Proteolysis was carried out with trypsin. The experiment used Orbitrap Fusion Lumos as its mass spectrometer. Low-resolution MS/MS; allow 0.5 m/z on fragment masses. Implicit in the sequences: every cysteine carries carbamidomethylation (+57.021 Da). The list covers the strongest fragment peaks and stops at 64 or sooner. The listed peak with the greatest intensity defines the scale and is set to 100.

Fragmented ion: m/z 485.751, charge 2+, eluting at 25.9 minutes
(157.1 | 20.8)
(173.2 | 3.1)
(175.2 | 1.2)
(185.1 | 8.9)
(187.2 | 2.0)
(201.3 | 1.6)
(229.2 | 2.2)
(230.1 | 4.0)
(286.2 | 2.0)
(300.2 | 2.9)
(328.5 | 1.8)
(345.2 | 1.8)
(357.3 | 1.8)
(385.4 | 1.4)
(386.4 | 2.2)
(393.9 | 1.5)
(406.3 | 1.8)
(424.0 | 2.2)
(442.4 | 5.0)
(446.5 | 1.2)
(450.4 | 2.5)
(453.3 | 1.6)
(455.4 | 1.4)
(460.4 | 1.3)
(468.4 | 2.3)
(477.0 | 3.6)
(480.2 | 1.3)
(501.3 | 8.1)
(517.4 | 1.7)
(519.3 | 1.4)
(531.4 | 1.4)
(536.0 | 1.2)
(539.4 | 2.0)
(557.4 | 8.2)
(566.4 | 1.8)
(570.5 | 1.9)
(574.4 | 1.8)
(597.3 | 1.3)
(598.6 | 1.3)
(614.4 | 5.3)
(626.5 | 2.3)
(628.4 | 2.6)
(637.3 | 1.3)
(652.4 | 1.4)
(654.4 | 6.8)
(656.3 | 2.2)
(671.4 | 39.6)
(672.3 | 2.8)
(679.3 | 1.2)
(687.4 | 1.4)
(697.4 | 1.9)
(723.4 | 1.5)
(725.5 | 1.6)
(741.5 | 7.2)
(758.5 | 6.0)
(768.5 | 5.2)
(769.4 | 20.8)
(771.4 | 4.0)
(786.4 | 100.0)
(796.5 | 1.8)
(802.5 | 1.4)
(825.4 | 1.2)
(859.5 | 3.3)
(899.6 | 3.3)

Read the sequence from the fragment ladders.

Precursor record: m/z 485.751 | charge 2+ | neutral mass 969.487 Da.

With water plus a proton (19.018) as the starting point, the y ladder from the C-terminus reads:
y2 230.1: +211.1 = maybe N + P; order not shown
y4 501.3: +271.2 = maybe D + R; order not shown
y5 614.4: +113.1 = L/I
y6 671.4: +57.0 = G
y7 786.4: +115.0 = D
y8 899.6: +113.2 = L/I
Last y ion to whole peptide (MH+): 70.9 = A

b ions, from the N-terminus, starting at a proton (1.007):
b2 185.1: +184.1 = maybe A + L/I, or P + S; order not shown
b3 300.2: +115.1 = D
b(n) 626.5: +326.3 = maybe Y + Y
b(n) 741.5: +115.0 = D
From: last b ion; to: whole peptide (MH+ - H2O); difference: 211.0 = maybe N + P; order not shown

b 626.5 plus y 501.3 differs from the neutral mass plus two protons by 156.3 = R

What the steps support is ALDGLRD[211.1 Da]; they leave the rest open. Mass does not tell L from I, so L stands for either.

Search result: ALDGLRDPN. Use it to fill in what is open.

PN accounts for the 211.1 gap (calc. 211.096).
The peptide's calculated mass is 969.488 Da.

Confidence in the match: firm
Identified fragments:
157.1: a2
185.1: b2
230.1: y2
300.2: b3
442.4: a5
450.4: y8²⁺
477.0: p-H2O²⁺
501.3: y4
614.4: y5
626.5: b6
654.4: y6-NH3
671.4: y6
672.3: y6 iso1
741.5: b7
768.5: y7-H2O
769.4: y7-NH3
786.4: y7
899.6: y8